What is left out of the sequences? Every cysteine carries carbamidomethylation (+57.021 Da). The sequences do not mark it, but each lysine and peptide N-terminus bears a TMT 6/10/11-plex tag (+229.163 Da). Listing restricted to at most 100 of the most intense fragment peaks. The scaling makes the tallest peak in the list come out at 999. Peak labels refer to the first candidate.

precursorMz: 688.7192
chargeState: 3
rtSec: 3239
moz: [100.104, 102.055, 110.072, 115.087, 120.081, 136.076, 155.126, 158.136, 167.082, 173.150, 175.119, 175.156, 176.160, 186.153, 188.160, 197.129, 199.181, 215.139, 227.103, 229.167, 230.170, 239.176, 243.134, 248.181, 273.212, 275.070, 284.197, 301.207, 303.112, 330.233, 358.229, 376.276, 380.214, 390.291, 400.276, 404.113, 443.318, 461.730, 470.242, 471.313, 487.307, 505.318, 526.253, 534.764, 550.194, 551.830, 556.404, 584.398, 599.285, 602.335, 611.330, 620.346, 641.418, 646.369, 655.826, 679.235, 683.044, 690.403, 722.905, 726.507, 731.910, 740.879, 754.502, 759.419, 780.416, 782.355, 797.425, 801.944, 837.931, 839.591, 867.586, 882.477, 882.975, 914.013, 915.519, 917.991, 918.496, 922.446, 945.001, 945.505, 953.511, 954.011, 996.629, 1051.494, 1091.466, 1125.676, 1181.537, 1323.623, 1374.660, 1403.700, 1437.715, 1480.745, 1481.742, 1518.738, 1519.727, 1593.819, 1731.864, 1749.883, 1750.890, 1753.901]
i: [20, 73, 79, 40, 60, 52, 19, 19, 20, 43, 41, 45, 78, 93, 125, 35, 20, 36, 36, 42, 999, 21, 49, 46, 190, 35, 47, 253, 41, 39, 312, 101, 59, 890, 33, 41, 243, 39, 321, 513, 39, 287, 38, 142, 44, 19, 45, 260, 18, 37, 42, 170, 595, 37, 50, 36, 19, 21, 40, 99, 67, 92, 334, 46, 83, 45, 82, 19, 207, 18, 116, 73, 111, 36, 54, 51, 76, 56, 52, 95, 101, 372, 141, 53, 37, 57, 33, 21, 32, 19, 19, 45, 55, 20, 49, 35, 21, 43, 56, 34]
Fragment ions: tag ion 230.17; b5+ 641.42; b3+ 471.31; b6+ 754.50; y5++ 470.24; b2+ 358.23; y2+ 505.32; b4+ 584.40; b1+ 301.21; a3+ 443.32; a1+ 273.21; y3+ 620.35; y6++ 534.76; b8+ 996.63; b7+ 867.59; y13++ isotope 882.98; y1+ 376.28; a6+ 726.51; y10++ 740.88; b12++ 780.42; y11++ 797.43; E immonium 102.06; y13++ 882.48; y4-NH3++ 380.21; b9+ 1125.68; y5-NH3+ 922.45; y10+ isotope 1481.74; y6-NH3+ 1051.49; y8++ 655.83; internal-LE 243.13; internal-GLL 284.20; y4-NH3+ 759.42; a4+ 556.40; y10+ 1480.75; b11++ 722.91; y5-NH3++ 461.73; y2-H2O+ 487.31; a2+ 330.23; y6-NH3++ 526.25; y3-H2O+ 602.34; internal-LE-CO 215.14; precursor-NH3+++ 683.04; y7++ 599.29; a7+ 839.59
Peptide matches:
1) AGLLGLLEEM(diox)RDEK, probable
Mods: dioxidation on M10
Calculated mass: 2063.1338 Da
Matched intensity: 63%
Bonds covered: 12 of 13
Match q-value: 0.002
Residues whose order the peaks leave open: M10-R11

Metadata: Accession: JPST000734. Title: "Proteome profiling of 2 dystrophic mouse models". The sample was sourced from Mus musculus. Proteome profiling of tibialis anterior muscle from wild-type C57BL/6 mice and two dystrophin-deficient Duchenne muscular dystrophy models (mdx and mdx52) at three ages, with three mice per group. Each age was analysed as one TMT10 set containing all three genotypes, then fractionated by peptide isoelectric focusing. Sample details: strain: C57BL/6 background; material: tibialis anterior muscle; health: mixed: healthy and Duchenne muscular dystrophy models; multiplexed genotypes: wild type, mdx, mdx52 (3 mice each); fraction: IEF fraction 68. The digesting enzyme was trypsin. Fragmentation was carried out by HCD, with Q Exactive as the instrument.